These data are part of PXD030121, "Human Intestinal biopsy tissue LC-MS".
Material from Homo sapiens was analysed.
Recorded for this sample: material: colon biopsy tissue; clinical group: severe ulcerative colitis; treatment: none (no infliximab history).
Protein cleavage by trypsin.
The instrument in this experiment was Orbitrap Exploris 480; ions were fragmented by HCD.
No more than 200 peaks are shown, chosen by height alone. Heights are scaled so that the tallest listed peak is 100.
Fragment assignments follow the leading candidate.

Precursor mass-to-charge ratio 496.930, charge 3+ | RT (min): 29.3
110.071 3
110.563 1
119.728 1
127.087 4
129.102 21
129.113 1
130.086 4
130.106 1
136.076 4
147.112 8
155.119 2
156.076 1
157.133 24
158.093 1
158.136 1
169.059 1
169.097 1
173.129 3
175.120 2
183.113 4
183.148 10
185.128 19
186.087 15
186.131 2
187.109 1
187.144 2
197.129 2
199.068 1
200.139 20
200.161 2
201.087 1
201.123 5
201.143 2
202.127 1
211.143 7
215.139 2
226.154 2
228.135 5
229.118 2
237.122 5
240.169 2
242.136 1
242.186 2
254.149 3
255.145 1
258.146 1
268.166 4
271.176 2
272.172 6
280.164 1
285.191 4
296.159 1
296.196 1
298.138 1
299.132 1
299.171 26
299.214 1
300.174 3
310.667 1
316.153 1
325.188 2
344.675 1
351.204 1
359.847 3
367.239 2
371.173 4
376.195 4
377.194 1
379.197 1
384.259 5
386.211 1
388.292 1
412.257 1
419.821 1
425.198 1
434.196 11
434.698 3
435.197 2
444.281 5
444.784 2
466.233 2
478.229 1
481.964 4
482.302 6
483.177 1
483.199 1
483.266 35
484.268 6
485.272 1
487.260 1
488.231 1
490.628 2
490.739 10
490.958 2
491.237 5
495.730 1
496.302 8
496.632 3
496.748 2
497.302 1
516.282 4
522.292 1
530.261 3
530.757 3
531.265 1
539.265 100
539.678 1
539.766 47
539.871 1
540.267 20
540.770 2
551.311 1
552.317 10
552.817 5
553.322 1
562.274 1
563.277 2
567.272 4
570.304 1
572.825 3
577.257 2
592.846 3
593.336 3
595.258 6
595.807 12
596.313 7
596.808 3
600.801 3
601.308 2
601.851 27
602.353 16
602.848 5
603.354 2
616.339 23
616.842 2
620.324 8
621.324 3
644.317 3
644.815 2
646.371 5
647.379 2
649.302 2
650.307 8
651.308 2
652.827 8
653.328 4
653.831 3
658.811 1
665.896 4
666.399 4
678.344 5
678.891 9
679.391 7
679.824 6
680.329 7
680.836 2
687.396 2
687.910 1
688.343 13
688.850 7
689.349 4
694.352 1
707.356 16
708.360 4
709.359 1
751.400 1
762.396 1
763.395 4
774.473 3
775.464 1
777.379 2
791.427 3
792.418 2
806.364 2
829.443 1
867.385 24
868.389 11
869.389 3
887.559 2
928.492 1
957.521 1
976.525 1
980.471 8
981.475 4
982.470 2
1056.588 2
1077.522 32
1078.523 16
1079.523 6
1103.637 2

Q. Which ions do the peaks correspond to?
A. 175.120 [y1]; 272.172 [y2]; 386.211 [y3]; 483.266 [y4]; 242.136 [y4^2]; 620.324 [y5]; 310.667 [y5^2]; 707.356 [y6]; 867.385 [y7]; 434.196 [y7^2]; 980.471 [y8]; 490.739 [y8^2]; 1077.522 [y9]; 539.265 [y9^2]; 595.807 [y10^2]; 652.827 [y11^2]; 688.343 [y12^2]; 185.128 [b2]; 299.171 [b3]; 412.257 [b4]; 158.093 [y1-NH3]; 255.145 [y2-NH3]; 530.261 [y9-H2O^2]; 644.317 [y11-NH3^2]; 157.133 [a2]; 271.176 [a3]; 384.259 [a4]; 183.148 [internal LP-CO]; 186.087 [internal AN]; 200.139 [internal NL-CO]; 211.143 [internal LP]; 228.135 [internal NL]; 325.188 [internal NLP]; 371.173 [internal PLC[Carbamidomethyl]]; 110.071 [imm(H)]; 129.113 [imm(R)]; 158.136 [a2 M+1]; 186.131 [b2 M+1]; 300.174 [b3 M+1]; 434.698 [y7^2 M+1]; 435.197 [y7^2 M+2]; 484.268 [y4 M+1]; 485.272 [y4 M+2]; 491.237 [y8^2 M+1]; 539.766 [y9^2 M+1]; 540.267 [y9^2 M+2]; 540.770 [y9^2 M+3]; 596.313 [y10^2 M+1]; 621.324 [y5 M+1]; 644.815 [y11-NH3^2 M+1]; 653.328 [y11^2 M+1]; 653.831 [y11^2 M+2]; 688.850 [y12^2 M+1]; 689.349 [y12^2 M+2]; 708.360 [y6 M+1]; 709.359 [y6 M+2]; 868.389 [y7 M+1]; 869.389 [y7 M+2]; 981.475 [y8 M+1]; 982.470 [y8 M+2]; 1078.523 [y9 M+1]; 1079.523 [y9 M+2]

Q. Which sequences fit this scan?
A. IANLPLC[Carbamidomethyl]SHPNPR
ID confidence: 99%
Other candidates: -

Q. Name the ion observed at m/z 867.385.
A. Ion y7 is the peak at m/z 867.385: the last 7 residues (CSHPNPR), charge 1+.

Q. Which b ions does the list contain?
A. b2, b3 and b4.

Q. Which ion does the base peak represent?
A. m/z 539.265 is y9^2: the last 9 residues (PLCSHPNPR), charge 2+.

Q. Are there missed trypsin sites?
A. No.